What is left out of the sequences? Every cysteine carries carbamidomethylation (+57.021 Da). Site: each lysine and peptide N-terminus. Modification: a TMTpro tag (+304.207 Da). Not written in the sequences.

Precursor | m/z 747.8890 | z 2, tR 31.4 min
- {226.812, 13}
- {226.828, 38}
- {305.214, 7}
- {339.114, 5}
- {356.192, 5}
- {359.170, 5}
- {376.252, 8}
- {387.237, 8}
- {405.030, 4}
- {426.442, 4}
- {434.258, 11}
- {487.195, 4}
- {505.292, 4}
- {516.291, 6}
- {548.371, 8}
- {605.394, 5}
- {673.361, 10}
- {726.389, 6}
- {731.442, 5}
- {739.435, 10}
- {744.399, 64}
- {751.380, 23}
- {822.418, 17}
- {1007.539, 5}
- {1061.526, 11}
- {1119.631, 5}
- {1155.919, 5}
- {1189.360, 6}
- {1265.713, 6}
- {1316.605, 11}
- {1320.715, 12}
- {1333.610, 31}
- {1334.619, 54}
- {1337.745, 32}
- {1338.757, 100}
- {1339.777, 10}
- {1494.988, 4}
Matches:
* ETTDAPVTNSR: 90%
Mods: only the fixed ones
Elemental formula: C55[13C]7H104N16[15N]2O24
Monoisotopic mass: 1493.7646 Da
Precursor error: -0.8 ppm
Backbone bonds with an ion: 3 of 10
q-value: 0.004
Residues whose order the peaks leave open: T2-D4, P6-R11
Identified fragments:
ion	m/z
y7	744.40
b4	751.38
b5	822.42
b1	434.26
y10	1061.53
y6	673.36
tag ion	305.21
y7-H2O	726.39
y3-NH3	359.17

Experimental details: Peptides were generated by digestion with trypsin. Source instrument: Orbitrap Fusion Lumos.